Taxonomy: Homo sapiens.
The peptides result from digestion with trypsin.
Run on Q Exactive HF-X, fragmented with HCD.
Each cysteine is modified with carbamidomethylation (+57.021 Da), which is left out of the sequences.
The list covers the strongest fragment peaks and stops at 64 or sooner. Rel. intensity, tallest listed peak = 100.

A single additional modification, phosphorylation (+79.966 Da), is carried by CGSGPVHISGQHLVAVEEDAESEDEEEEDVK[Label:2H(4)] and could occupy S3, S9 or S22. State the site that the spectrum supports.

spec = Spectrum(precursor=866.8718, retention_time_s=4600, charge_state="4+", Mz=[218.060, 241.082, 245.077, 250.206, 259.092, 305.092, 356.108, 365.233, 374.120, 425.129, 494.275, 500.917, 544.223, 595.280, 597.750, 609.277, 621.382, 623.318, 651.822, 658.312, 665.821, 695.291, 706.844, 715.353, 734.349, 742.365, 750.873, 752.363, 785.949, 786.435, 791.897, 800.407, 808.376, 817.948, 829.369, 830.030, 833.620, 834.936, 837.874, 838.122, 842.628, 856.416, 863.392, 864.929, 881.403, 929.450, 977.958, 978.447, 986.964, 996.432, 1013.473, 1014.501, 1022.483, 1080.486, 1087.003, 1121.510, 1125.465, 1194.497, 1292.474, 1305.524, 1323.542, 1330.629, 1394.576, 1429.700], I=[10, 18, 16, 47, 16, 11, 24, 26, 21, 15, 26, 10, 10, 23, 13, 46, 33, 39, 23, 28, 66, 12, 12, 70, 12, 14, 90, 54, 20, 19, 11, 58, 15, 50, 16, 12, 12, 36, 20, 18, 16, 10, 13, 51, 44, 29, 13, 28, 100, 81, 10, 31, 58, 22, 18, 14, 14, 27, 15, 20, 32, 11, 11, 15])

The signal assigned to b14 2+ at 715.353, b15 2+ at 750.873 and b19 2+ at 986.964 is compatible with S22 and not with S9. S22 accounts for b14 2+ at 715.353, b15 2+ at 750.873 and b19 2+ at 986.964, which S3 cannot do. S22 carries the modification: CGSGPVHISGQHLVAVEEDAES[Phospho]EDEEEEDVK[Label:2H(4)].

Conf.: 99%
Fragment ions: 218.060 [b2], 241.082 [internal-EE-H2O], 245.077 [internal-ED], 250.206 [y2], 259.092 [internal-EE], 305.092 [b3], 356.108 [internal-EED-H2O], 365.233 [y3], 374.120 [internal-EED], 494.275 [y4], 500.917 [b15 3+], 597.750 [y10-H3PO4 2+], 609.277 [b12 2+], 623.318 [y5], 658.312 [b19 3+], 665.821 [b13 2+], 695.291 [b7], 706.844 [b14-NH3 2+], 715.353 [b14 2+], 734.349 [y6-H2O], 742.365 [b15-NH3 2+], 750.873 [b15 2+], 752.363 [y6], 791.897 [b16-NH3 2+], 800.407 [b16 2+], 808.376 [b8], 856.416 [b17-NH3 2+], 863.392 [y7-H2O], 864.929 [b17 2+], 881.403 [y7], 929.450 [b18 2+], 977.958 [b19-H2O 2+], 978.447 [b19-NH3 2+], 986.964 [b19 2+], 996.432 [y8], 1013.473 [b20-H2O 2+], 1022.483 [b20 2+], 1080.486 [b11], 1087.003 [b21 2+], 1121.510 [b22-H3PO4 2+], 1125.465 [y9], 1194.497 [y10-H3PO4], 1292.474 [y10], 1323.542 [y11-H3PO4], 1330.629 [b13], 1394.576 [y12-H3PO4], 1429.700 [b14]